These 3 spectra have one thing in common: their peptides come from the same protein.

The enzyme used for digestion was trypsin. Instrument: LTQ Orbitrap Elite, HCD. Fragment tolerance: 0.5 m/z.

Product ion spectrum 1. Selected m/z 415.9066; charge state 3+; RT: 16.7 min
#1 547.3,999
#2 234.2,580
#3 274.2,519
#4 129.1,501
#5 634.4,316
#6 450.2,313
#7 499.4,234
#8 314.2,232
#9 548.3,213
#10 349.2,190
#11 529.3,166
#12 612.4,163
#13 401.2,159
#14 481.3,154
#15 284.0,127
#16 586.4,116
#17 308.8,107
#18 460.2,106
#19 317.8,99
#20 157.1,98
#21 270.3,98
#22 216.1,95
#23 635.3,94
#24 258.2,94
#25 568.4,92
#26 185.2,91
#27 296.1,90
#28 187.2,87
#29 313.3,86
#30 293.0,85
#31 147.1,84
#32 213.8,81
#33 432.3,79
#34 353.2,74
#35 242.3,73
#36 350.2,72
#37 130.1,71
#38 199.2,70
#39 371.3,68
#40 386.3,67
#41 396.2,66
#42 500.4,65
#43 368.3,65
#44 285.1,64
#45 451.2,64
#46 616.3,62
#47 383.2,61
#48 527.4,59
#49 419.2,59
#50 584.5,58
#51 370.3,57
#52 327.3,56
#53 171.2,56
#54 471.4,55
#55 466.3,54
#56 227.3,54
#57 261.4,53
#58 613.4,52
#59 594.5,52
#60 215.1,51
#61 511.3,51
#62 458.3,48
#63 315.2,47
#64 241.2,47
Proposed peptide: IKGVTLSPTDSK
Confidence in the match: 99%
Annotation: 129.1 -> y(1)-18; 147.1 -> y(1); 216.1 -> y(2)-18; 234.2 -> y(2); 242.3 -> b(2); 274.2 -> y(5)^2; 317.8 -> y(6)^2; 349.2 -> y(3); 432.3 -> y(4)-18; 450.2 -> y(4); 451.2 -> y(4) 13C; 481.3 -> b(5)-18; 499.4 -> b(5); 500.4 -> b(5) 13C; 529.3 -> y(5)-18; 547.3 -> y(5); 548.3 -> y(5) 13C; 612.4 -> b(6); 613.4 -> b(6) 13C; 634.4 -> y(6); 635.3 -> y(6) 13C

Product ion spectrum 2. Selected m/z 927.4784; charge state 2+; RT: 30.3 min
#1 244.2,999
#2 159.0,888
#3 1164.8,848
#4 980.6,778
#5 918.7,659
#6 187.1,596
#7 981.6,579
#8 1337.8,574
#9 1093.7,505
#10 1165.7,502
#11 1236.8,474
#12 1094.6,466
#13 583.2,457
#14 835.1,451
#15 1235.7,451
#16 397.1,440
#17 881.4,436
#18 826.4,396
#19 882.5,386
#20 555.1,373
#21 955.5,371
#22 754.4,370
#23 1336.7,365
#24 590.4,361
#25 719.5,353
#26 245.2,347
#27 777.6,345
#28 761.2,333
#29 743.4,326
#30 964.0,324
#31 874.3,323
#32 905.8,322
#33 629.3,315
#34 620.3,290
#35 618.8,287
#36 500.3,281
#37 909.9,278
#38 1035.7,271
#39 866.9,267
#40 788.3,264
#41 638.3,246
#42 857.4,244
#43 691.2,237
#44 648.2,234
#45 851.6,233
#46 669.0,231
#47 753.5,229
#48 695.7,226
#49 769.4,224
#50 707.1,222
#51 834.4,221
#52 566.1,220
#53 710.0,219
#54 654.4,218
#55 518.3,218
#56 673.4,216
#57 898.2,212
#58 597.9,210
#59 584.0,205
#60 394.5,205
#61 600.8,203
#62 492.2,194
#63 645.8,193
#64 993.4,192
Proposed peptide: SVDDTTAAIVKYSGTTPK
Confidence in the match: 99%
Annotation: 159.0 -> a(2); 187.1 -> b(2); 244.2 -> y(2); 500.3 -> b(5)-18; 518.3 -> b(5); 583.2 -> y(11)^2; 590.4 -> y(6); 669.0 -> y(13)^2; 719.5 -> y(14)^2; 743.4 -> b(8)-18; 753.5 -> y(7); 761.2 -> b(8); 834.4 -> y(16)^2; 881.4 -> y(8); 918.7 -> precursor-18^2; 955.5 -> b(10)-18; 980.6 -> y(9); 981.6 -> y(9) 13C; 1093.7 -> y(10); 1164.8 -> y(11); 1165.7 -> y(11) 13C; 1235.7 -> y(12); 1336.7 -> y(13)

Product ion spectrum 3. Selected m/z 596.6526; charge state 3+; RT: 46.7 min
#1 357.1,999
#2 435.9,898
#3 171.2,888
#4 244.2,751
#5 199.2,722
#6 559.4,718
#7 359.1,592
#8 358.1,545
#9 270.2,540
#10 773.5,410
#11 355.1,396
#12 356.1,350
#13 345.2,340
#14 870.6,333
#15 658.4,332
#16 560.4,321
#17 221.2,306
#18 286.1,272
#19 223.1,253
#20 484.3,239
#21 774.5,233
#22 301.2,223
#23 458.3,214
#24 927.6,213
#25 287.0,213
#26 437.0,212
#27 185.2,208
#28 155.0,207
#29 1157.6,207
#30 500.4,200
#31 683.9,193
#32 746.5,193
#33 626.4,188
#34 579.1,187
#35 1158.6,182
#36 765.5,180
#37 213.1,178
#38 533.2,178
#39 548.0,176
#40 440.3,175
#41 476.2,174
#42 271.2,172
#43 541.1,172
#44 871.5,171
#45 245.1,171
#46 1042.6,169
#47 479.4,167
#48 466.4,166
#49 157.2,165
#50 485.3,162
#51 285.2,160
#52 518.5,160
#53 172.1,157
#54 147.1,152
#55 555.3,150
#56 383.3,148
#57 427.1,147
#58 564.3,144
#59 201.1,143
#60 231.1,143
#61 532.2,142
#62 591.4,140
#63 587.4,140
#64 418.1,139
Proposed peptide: VVALTFDDGPDVTLTPK
Confidence in the match: 99%
Annotation: 147.1 -> y(1); 171.2 -> a(2); 199.2 -> b(2); 244.2 -> y(2); 270.2 -> b(3); 345.2 -> y(3); 383.3 -> b(4); 435.9 -> y(8)^2; 440.3 -> y(4)-18; 458.3 -> y(4); 466.4 -> b(5)-18; 484.3 -> b(5); 559.4 -> y(5); 560.4 -> y(5) 13C; 658.4 -> y(6); 746.5 -> b(7); 773.5 -> y(7); 774.5 -> y(7) 13C; 870.6 -> y(8); 871.5 -> y(8) 13C; 927.6 -> y(9); 1042.6 -> y(10); 1157.6 -> y(11); 1158.6 -> y(11) 13C

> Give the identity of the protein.
cellulase (Ccel_0286, B8I593, Ruminiclostridium cellulolyticum).

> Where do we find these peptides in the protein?
VVALTFDDGPDVTLTPK (106-122), SVDDTTAAIVKYSGTTPK (182-199), IKGVTLSPTDSK (291-302).

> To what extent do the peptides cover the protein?
47 of 308 residues (15%).